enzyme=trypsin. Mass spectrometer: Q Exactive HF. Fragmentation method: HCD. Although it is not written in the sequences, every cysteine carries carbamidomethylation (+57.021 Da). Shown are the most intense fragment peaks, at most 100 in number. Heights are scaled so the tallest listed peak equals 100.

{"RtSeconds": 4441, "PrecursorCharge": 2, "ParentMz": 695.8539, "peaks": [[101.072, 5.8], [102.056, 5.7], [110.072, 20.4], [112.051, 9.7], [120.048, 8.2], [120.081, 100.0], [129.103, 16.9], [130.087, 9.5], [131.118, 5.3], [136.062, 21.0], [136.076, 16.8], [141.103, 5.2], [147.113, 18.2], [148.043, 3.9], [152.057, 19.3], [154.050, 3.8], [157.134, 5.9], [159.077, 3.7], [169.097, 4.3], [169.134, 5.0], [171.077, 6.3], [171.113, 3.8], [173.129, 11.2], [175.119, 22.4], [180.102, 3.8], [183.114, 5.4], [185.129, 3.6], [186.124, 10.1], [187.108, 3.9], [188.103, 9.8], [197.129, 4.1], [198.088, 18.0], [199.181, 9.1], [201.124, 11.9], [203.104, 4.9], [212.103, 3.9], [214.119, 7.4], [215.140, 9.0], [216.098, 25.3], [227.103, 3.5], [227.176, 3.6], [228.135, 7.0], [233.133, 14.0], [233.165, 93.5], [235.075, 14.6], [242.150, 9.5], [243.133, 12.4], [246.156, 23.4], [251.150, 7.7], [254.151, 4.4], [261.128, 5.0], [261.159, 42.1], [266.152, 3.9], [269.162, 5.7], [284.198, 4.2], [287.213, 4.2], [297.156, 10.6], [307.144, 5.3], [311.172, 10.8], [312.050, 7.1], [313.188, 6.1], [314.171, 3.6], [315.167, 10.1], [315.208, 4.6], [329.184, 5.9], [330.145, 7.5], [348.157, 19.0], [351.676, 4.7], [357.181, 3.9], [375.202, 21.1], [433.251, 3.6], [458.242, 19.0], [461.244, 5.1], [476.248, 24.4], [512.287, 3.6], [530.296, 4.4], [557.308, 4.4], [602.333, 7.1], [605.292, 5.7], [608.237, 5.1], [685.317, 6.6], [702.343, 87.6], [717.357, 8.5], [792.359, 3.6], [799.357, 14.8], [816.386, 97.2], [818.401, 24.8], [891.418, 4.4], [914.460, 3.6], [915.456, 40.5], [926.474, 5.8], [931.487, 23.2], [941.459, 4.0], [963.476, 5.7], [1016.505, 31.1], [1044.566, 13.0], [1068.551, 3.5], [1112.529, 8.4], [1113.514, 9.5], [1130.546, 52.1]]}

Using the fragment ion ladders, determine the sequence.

The precursor ion (m/z 695.8539, charge 2+) has a neutral mass of 1389.693 Da.

y series (read from the C-terminus; start 19.018, water plus a proton):
y1 175.119: +156.101 = R
y2 246.156: +71.037 = A
y 605.292: +359.136 = an unread stretch
y 702.343: +97.051 = P
y 816.386: +114.043 = N
y 1130.546: +314.160 = maybe K + W; order not shown
MH+ - last y ion: 260.15 = maybe F + L/I; order not shown

Stepping through the b ions from the N-terminus, beginning from a proton (1.007):
b2 261.159: +260.152 = maybe F + L/I; order not shown
b3 375.202: +114.043 = N
b4 476.248: +101.046 = T
b 915.456: +439.208 = an unread stretch
b 1016.505: +101.049 = T
From: last b ion; to: whole peptide (MH+ - H2O); difference: 356.18 = an unread stretch

The complement of y 816.386 lies 99.07 from b 476.248: V
The complement of y 605.292 lies 129.04 from b 915.456: E
The complement of y 246.156 lies 129.05 from b 1016.505: E

Together the steps give [gap 260.152]NTVNPETEAR, with each open stretch written as its mass.

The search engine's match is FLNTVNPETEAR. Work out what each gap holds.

FL weighs 260.152, for the gap of 260.152.
The peptide's calculated mass is 1389.689 Da.

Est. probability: 99%
Assigned peaks: imm. E at 102.056 | imm. F at 120.081 | y1+ at 175.119 | VN-CO internal at 186.124 | NT-CO internal at 188.103 | NT-H2O internal at 198.088 | NP internal at 212.103 | VN internal at 214.119 | NT internal at 216.098 | PE internal at 227.103 | LN internal at 228.135 | a2+ at 233.165 | y2+ at 246.156 | b2+ at 261.159 | NTV-H2O internal at 297.156 | VNP internal at 311.172 | NTV internal at 315.167 | LNT internal at 329.184 | y6++ at 351.676 | b3+ at 375.202 | b4-H2O+ at 458.242 | b4+ at 476.248 | b5-H2O+ at 557.308 | y5+ at 605.292 | y6-NH3+ at 685.317 | y6+ at 702.343 | y7-NH3+ at 799.357 | y7+ at 816.386 | b8+ at 915.456 | b9+ at 1016.505 | y10-H2O+ at 1112.529 | y10-NH3+ at 1113.514 | y10+ at 1130.546
Further peaks fit a co-eluting peptide: LSM(ox)ILTDNNNIK, charge 2, m/z 696.37; its peaks: y1+ at 147.113 | b2+ at 201.124 | b3+ at 348.157 | b4+ at 461.244 | y6+ at 717.357 | y7+ at 818.401 | y8+ at 931.487 | y9+ at 1044.566